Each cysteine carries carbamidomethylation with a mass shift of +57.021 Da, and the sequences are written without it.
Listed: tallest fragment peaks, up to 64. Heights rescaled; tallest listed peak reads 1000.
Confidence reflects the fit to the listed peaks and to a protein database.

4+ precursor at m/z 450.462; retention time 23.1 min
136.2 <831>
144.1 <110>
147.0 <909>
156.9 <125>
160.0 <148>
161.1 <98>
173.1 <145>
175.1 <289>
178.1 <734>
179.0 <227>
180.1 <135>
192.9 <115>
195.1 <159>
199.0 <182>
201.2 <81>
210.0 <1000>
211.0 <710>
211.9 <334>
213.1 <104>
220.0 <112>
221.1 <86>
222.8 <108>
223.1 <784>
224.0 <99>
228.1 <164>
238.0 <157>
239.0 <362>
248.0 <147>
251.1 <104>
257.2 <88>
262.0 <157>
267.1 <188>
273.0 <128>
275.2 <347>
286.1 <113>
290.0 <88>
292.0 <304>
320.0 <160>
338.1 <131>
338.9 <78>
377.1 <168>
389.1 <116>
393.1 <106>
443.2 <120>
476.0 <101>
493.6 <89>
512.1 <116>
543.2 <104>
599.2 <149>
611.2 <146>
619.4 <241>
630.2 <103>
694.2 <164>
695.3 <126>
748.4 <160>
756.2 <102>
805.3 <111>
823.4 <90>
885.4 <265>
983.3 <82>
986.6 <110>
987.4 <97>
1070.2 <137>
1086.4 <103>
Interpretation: SSYSCEVTHEGSTVKK, 99%
PTMs: only the fixed ones; Molecular formula: C74H119N21O29S; Calculated monoisotopic mass: 1797.8203 Da; Explained intensity: 27%; Cleavages seen: 9 of 15; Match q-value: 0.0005; Precursor neutral mass: 1797.819 Da; Stretches of unproven order: S4-E6, G11-V14
Peak annotations: Imm-Y (136.2), y1 (147.0), b2 (175.1), y2-H2O (257.2), y2 (275.2), b3 (338.1), y8 2+ (443.2), y10 2+ (543.2), y6 (619.4), y7 (748.4), y8 (885.4), y9 (986.6)

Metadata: Peptides were generated by digestion with trypsin. Peptide fragmentation: HCD. Low-resolution MS/MS; allow 0.5 m/z on fragment masses.